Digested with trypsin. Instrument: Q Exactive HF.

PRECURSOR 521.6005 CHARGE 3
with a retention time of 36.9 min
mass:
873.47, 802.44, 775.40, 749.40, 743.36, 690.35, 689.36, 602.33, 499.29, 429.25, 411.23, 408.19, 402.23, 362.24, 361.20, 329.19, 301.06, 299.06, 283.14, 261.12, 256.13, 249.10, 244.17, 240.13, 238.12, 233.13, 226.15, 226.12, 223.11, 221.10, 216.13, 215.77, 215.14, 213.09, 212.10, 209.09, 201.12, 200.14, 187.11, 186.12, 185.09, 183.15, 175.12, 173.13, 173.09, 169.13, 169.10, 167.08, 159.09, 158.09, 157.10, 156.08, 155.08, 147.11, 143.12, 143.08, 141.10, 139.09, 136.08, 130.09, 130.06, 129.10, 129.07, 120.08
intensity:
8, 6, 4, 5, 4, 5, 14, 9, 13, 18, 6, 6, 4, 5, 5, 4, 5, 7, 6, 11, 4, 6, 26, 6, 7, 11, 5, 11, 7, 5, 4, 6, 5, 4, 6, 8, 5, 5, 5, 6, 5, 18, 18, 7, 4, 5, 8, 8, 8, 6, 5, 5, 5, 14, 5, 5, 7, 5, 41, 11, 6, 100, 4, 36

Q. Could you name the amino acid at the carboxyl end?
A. Lysine, written K.

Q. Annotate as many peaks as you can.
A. y_1 +K = 147.11; y_2 +P = 244.17; y_4 +SA = 402.23; y_5 +P = 499.29; y_7 +DE = 743.36; b_2 +AA = 143.08; b_6 = 602.33; b_7 +F = 749.40; y_1-H2O = 129.10; y_1-NH3 = 130.09; y_2-H2O = 226.15; a_3 = 186.12; PSA-H2O internal = 238.12; PSA internal = 256.13; PYF internal = 408.19; imm. F = 120.08; imm. Y = 136.08

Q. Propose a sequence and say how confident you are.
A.
- AAAKPYFADEPSAPK [0.99]

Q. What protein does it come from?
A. 4-aminobutyrate aminotransferase (ALT_6458, A0AAN4PMJ4, Aspergillus lentulus), residues 32 to 46; it is shared, with other genes numbering 2.

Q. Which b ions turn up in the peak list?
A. b2, b6 and b7.

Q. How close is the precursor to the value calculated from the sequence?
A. The computed m/z is 521.5998; the error is therefore +1.3 ppm.